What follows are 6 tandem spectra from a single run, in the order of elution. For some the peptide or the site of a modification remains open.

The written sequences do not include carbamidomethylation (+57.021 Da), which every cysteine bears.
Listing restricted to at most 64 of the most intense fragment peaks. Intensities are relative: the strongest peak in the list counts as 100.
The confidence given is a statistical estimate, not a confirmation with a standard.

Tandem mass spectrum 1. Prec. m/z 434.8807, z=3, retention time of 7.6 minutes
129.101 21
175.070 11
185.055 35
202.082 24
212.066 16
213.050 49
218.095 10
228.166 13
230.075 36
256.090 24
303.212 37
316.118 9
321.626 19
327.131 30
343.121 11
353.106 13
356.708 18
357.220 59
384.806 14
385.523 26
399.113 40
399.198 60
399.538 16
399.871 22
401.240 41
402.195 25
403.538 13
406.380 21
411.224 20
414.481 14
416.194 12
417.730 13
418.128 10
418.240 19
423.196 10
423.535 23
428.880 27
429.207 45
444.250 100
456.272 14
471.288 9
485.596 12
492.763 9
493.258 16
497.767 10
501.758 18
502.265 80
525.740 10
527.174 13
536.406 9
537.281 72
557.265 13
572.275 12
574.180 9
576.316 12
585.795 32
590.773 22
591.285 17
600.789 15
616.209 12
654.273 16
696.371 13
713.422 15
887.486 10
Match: DNADSSPVVDKR [confident]
Calculated mass: 1301.6212 Da | Matched intensity: 44% | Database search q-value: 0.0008
Peak labels: y8²⁺ (444.250), y10²⁺ (537.281), y6²⁺ (357.220), b2-NH3 (213.050), precursor-NH3³⁺ (429.207), b4-NH3 (399.113), y2 (303.212), b2 (230.075), y11-NH3²⁺ (585.795), precursor-H2O³⁺ (428.880), a2 (202.082), internal PVVD (411.224), y3 (418.240), y9²⁺ (501.758), y9-NH3²⁺ (493.258), b2-H2O (212.066), y6 (713.422), internal SS (175.070), y8 (887.486), y9-H2O²⁺ (492.763)

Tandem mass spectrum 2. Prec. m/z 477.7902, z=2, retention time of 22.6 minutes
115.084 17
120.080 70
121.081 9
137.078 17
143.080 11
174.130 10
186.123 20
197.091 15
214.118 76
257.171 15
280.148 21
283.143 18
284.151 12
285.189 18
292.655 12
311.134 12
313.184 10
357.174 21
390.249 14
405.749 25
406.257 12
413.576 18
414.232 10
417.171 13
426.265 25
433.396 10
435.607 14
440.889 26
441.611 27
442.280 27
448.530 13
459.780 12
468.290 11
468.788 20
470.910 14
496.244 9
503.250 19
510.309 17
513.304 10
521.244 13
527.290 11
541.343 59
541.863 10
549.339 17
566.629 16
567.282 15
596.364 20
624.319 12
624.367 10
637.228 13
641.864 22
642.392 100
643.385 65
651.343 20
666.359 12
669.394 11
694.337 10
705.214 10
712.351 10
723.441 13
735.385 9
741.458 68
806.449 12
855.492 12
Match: VNVTVRPGL [confident]
Calculated mass: 953.5658 Da | Matched intensity: 37% | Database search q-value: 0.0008
Peak labels: y6 (642.392), b2 (214.118), y7 (741.458), y5 (541.343), y4 (442.280), precursor-H2O²⁺ (468.788), a2 (186.123), a3 (285.189), b2-NH3 (197.091), y7-H2O (723.441), y8 (855.492), b8-NH3 (806.449), b6 (669.394), b4 (414.232), b5 (513.304), b3 (313.184)

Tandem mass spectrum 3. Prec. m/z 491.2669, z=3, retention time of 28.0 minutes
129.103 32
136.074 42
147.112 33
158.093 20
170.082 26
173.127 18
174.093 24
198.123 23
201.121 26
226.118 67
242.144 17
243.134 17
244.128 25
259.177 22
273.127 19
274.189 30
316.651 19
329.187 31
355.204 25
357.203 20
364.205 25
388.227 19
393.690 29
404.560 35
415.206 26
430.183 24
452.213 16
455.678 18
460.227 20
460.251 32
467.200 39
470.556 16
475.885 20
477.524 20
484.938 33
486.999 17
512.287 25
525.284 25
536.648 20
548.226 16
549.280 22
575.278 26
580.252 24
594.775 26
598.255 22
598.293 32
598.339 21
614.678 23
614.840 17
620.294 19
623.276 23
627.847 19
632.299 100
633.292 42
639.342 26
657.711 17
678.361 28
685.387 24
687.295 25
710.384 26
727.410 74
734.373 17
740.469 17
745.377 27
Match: GSVIQK[Carbamyl]ALGGEDVR [unlikely]
Peak labels: y6 (632.299), b7 (727.410), b3-H2O (226.118), y2 (274.189), y7 (745.377), b7-NH3 (710.384), y5 (575.278), b6-NH3 (639.342), b7-H2O²⁺ (355.204), b3 (244.128), b7²⁺ (364.205), y10-H2O²⁺ (549.280), y1-NH3 (158.093), y6²⁺ (316.651), y11²⁺ (614.840)

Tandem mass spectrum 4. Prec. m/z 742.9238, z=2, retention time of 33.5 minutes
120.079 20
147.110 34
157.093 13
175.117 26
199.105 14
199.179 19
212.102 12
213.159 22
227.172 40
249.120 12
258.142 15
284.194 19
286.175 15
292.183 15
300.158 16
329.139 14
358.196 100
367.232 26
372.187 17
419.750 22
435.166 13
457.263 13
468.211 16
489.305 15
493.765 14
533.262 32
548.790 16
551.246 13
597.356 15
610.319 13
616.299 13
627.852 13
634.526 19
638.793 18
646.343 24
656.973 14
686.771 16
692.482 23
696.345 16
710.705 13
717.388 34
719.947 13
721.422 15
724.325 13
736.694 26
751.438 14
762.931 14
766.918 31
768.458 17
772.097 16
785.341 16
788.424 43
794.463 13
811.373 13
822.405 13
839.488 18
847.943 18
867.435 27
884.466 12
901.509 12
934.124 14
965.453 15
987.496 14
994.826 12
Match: VLAEK[Carbamyl]LAAIGEATR [probable]
Calculated mass: 1483.8358 Da | Matched intensity: 25% | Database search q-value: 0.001
Peak labels: y8 (788.424), y7 (717.388), y5 (533.262), y1 (175.117), y6 (646.343), b2 (213.159), b3 (284.194), b8 (839.488), internal AEK[Carbamyl] (372.187), b7 (768.458), b7-NH3 (751.438), y12-H2O²⁺ (627.852), y9 (901.509), y9-NH3 (884.466)

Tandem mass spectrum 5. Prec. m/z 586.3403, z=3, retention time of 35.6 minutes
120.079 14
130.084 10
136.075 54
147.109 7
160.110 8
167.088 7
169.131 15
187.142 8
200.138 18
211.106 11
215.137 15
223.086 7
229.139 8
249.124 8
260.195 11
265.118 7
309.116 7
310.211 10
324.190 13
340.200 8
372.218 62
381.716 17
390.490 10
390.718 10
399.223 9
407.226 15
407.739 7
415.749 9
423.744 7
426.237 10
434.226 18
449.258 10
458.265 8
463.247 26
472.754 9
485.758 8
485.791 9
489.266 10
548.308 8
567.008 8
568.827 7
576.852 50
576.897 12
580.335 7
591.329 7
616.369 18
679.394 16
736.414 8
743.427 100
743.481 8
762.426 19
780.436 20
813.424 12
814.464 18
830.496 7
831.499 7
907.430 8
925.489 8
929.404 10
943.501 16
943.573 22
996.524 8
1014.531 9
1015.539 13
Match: unknown

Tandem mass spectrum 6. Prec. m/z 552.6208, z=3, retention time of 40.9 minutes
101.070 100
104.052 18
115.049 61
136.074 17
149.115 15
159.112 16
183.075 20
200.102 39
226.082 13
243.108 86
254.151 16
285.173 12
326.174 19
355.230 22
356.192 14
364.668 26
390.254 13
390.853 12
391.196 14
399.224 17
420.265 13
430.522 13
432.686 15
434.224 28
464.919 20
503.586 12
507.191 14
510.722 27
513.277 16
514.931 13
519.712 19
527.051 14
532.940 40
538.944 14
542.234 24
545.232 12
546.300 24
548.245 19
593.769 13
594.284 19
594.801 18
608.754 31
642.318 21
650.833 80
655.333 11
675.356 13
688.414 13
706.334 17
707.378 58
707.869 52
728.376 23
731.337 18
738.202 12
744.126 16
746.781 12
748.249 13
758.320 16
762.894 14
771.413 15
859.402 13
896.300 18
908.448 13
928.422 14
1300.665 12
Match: no peptide assigned

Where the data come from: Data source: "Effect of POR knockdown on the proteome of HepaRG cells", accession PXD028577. The sample was obtained from Homo sapiens. Experimental condition: strain: HepaRG; material: differentiated HepaRG cells. Cleaved with trypsin. What were the spectra measured on? 6550 iFunnel Q-TOF LC/MS.